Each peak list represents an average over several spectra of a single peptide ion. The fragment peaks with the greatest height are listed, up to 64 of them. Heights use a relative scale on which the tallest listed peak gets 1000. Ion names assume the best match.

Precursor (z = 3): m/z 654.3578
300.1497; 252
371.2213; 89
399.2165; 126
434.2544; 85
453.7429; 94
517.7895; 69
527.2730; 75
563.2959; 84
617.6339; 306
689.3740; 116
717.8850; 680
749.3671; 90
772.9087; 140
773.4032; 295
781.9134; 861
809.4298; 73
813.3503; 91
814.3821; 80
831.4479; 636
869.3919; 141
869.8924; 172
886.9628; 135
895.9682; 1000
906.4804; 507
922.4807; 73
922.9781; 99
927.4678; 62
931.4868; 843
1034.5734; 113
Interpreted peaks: 895.9682 [y16++], 781.9134 [y14++], 931.4868 [y17++], 717.8850 [y13++], 831.4479 [y15++], 906.4804 [y8], 773.4032 [y14-NH3++], 300.1497 [b3], 772.9087 [y14-H2O++], 886.9628 [y16-H2O++], 399.2165 [b4], 689.3740 [y12++], 1034.5734 [y9], 922.9781 [y17-NH3++], 453.7429 [y8++], 371.2213 [a4], 434.2544 [y4], 563.2959 [y5], 814.3821 [b8], 527.2730 [b5], 809.4298 [y7], 922.4807 [y17-H2O++], 517.7895 [y9++], 927.4678 [b9]
Proposed peptide: VAEVQGTEIKPFVESLSK
Conf.: 99%
Alternatives: none in contention
Calculated monoisotopic mass: 1960.0517 Da
Explained intensity: 89%
Bond coverage: 12 of 17
Stretches of unproven order: T7-E8, F12-V13, S15-K18

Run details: The sample originates from Zea mays. Fragmentation type: CID.